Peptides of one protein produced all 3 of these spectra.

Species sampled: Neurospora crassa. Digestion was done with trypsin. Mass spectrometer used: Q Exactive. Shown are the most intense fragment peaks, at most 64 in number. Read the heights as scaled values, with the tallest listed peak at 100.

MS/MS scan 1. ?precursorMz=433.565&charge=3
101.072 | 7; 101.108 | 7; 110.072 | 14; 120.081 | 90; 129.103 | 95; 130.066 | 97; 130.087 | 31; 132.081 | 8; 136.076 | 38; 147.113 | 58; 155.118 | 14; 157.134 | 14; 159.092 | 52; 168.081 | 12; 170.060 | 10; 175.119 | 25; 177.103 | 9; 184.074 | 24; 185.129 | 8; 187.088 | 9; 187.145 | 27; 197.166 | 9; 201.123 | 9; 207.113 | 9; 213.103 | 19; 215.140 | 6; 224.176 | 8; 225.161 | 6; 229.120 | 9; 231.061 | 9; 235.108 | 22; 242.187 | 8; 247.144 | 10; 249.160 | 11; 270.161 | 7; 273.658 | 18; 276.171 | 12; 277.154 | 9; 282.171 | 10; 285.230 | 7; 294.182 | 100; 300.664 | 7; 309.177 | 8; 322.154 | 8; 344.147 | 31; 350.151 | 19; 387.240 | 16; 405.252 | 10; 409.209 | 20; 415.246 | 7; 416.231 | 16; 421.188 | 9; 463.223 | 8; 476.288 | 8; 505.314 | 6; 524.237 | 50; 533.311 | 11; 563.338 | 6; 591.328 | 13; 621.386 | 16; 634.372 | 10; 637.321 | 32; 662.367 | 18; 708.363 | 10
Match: KLYWALDDFK
Match probability: 99%
Peaks accounted for: {"a1": 101.108, "imm. F": 120.081, "y1-H2O": 129.103, "y1-NH3": 130.087, "imm. Y": 136.076, "y1": 147.113, "internal-AL-CO": 157.134, "imm. W": 159.092, "internal-AL": 185.129, "internal-LD-CO": 201.123, "b2-H2O": 224.176, "b2-NH3": 225.161, "internal-LD": 229.120, "internal-DD": 231.061, "b2": 242.187, "y2-H2O": 276.171, "y2-NH3": 277.154, "y2": 294.182, "internal-YW-CO": 322.154, "internal-LDD": 344.147, "internal-YW": 350.151, "b3-H2O": 387.240, "b3": 405.252, "y3": 409.209, "internal-YWA": 421.188, "y4": 524.237, "a4": 563.338, "b4": 591.328, "a5": 634.372, "y5": 637.321, "b5": 662.367, "y6": 708.363}

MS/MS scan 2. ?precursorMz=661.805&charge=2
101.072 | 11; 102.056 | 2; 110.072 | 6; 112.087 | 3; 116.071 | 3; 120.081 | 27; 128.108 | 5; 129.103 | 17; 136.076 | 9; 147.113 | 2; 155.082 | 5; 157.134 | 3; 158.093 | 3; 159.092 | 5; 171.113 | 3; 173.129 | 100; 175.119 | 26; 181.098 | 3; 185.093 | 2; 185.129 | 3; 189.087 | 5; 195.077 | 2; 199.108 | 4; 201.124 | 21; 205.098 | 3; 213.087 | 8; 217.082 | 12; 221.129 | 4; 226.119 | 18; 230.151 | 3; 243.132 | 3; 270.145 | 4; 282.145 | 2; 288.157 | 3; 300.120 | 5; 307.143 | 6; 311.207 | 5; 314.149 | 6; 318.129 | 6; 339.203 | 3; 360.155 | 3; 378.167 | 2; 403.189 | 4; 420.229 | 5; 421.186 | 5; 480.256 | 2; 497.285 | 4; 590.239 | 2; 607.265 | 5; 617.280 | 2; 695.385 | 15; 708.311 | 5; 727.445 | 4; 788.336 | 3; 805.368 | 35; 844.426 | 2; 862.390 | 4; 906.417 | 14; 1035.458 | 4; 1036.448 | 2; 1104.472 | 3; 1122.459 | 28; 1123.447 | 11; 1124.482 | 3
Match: TVSETPTWMDR
Match probability: 99%
Peaks accounted for: {"imm. E": 102.056, "imm. R-NH3": 112.087, "y1-NH3": 158.093, "imm. W": 159.092, "internal-TP-CO": 171.113, "a2": 173.129, "y1": 175.119, "internal-TP-H2O": 181.098, "internal-SE-CO": 189.087, "internal-TP": 199.108, "b2": 201.124, "internal-SE": 217.082, "b3-H2O": 270.145, "b3": 288.157, "internal-WM": 318.129, "y6 2+": 403.189, "y3": 421.186, "y4-NH3": 590.239, "y4": 607.265, "y5": 708.311, "y6-NH3": 788.336, "y6": 805.368, "y7": 906.417, "y8": 1035.458, "y9-H2O": 1104.472}

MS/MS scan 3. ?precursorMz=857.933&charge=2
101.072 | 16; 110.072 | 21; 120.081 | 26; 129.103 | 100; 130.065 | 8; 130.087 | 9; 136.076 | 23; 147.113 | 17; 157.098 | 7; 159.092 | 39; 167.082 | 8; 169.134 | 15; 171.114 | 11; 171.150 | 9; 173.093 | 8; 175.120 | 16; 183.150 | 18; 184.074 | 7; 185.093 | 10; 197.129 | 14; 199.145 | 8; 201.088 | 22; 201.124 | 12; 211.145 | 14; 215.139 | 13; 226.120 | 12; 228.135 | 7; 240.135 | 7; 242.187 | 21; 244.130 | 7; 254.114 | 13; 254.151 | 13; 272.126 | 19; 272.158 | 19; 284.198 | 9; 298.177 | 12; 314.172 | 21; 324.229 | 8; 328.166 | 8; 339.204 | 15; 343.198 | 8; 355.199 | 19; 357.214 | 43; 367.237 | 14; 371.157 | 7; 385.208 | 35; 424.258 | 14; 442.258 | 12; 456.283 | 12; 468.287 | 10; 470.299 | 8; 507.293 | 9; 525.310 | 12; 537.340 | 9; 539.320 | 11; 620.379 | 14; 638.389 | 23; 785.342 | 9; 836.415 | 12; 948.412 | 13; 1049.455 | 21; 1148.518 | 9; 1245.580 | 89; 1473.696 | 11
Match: LKDLPVTYSMMNFR
Match probability: 99%
Peaks accounted for: {"imm. F": 120.081, "imm. Y": 136.076, "y1": 175.120, "b2": 242.187, "internal-PVT": 298.177, "b3-H2O": 339.204, "b3": 357.214, "b4": 470.299, "y6": 785.342, "y7": 948.412, "y8": 1049.455, "y9": 1148.518, "y10": 1245.580, "y12": 1473.696}

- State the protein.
  Beta-apo-4'-carotenal oxygenase (ylo-1, Q1K615).

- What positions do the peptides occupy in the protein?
  KLYWALDDFK (47-56), LKDLPVTYSMMNFR (102-115), TVSETPTWMDR (445-455).

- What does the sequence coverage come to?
  Of 533 residues, they cover 35 (7%).